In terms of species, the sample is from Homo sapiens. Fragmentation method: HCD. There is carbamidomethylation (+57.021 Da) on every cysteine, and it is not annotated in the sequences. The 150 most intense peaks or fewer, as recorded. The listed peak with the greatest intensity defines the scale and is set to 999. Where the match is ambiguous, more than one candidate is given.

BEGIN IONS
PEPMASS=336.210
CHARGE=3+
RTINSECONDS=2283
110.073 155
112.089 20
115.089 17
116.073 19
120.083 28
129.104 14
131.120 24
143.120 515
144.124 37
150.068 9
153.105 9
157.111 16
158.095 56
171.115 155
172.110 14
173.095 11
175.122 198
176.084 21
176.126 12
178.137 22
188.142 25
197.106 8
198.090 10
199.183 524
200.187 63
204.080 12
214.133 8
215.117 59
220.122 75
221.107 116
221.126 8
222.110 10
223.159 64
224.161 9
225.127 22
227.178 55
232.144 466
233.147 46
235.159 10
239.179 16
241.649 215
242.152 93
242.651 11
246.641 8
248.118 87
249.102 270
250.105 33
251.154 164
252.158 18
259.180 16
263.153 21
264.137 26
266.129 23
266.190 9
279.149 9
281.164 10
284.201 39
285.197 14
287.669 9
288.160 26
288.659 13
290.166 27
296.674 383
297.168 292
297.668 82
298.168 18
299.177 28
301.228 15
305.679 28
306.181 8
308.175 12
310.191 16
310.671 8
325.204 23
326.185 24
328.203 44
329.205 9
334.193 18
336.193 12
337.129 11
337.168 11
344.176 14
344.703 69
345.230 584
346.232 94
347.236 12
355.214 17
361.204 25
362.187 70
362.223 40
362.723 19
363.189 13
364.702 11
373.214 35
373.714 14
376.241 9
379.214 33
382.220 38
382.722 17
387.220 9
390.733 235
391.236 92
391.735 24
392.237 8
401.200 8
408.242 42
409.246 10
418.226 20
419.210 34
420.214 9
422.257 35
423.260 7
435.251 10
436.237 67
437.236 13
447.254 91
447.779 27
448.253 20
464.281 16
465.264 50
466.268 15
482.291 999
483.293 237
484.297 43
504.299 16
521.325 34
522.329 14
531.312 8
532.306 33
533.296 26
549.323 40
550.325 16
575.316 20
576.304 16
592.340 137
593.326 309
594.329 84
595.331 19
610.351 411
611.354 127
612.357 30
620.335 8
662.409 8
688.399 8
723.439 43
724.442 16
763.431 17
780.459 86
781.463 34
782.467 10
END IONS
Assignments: Imm-H at 110.073, Imm-R-17 at 112.089, LG-28 internal at 143.120, LG-28 internal 13C at 144.124, y1-18 at 157.111, y1-17 at 158.095, LG internal at 171.115, y1 at 175.122, y1 13C at 176.126, a2 at 199.183, a2 13C at 200.187, y2-18 at 214.133, y2-17 at 215.117, HL-28 internal at 223.159, HL-28 internal 13C at 224.161, b2 at 227.178, y2 at 232.144, y2 13C at 233.147, y4^2 at 241.649, LQ internal at 242.152, HL internal at 251.154, HL internal 13C at 252.158, QH internal at 266.129, b3-18 at 266.190, b3 at 284.201, y5-17^2 at 297.168, y5-17^2 13C at 297.668, y5-17^2 13C2 at 298.168, GLQ internal at 299.177, y5^2 at 305.679, y5^2 13C at 306.181, HLG internal at 308.175, y3-17 at 328.203, y3-17 13C at 329.205, y3 at 345.230, y3 13C at 346.232, y3 13C2 at 347.236, y6^2 at 362.223, y6^2 13C at 362.723, LQH internal at 379.214, y7-17^2 at 382.220, y7-17^2 13C at 382.722, y7^2 at 390.733, y7^2 13C at 391.236, y7^2 13C2 at 391.735, y7^2 13C3 at 392.237, GLQH internal at 436.237, y4-18 at 464.281, y4-17 at 465.264, y4-17 13C at 466.268, y4 at 482.291, y4 13C at 483.293, y4 13C2 at 484.297, y5-17 at 593.326, y5-17 13C at 594.329, y5-17 13C2 at 595.331, y5 at 610.351, y5 13C at 611.354, y5 13C2 at 612.357, b6 at 662.409, y6 at 723.439, y6 13C at 724.442, y7-17 at 763.431, y7 at 780.459, y7 13C at 781.463, y7 13C2 at 782.467
Interpretation: LLGLQHLGR, probability 0.99
Intensity explained: 74%
Bonds covered: 7 of 8
Observed mass: 1005.608 Da
Order not fixed by the main ion series: none